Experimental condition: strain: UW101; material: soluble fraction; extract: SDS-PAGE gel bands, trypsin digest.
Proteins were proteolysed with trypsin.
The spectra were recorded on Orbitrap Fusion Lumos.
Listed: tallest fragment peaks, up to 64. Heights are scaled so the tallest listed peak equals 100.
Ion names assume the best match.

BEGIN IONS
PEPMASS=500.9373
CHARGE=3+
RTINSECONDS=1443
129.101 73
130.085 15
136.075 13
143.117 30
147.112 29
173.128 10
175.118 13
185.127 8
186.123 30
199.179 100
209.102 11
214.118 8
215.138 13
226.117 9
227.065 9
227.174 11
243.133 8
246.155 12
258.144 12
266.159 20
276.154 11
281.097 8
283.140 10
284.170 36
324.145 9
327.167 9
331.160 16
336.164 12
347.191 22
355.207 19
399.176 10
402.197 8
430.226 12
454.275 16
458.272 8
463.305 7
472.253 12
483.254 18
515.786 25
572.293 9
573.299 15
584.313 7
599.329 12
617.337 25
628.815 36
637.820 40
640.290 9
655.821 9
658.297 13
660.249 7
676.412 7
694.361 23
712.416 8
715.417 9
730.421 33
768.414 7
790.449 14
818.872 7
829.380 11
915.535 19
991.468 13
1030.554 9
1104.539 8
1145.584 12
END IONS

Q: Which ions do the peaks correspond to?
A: 147.11: y1 +K | 284.17: y2 +H | 355.21: y3 +A | 454.28: y4 +V | 617.34: y5 +Y | 730.42: y6 +L | 915.54: y8 +GK | 458.27: y8^2 | 1030.55: y9 +D | 515.79: y9^2 | 1145.58: y10 +N[Deamidated] | 573.30: y10^2 | 637.82: y11^2 +E | 694.36: y12^2 +I | 227.17: b2 +II | 129.10: y1-H2O | 130.09: y1-NH3 | 266.16: y2-H2O | 628.82: y11-H2O^2 | 199.18: a2 | 186.12: GK internal | 209.10: AH internal | 215.14: IE-CO internal | 243.13: IE internal | 136.08: immonium Y

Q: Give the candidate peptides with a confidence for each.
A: IIEN[Deamidated]DGKLYVAHK
Certainty: 0.99

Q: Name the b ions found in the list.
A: b2.

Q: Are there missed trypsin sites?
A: 1, on the C-terminal side of K7.

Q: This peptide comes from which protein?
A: Hypothetical lipoprotein (Fjoh_0092, A5FNU6), residues 171 to 183.

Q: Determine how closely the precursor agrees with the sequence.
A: Calculated m/z: 500.9401; error: -5.5 ppm.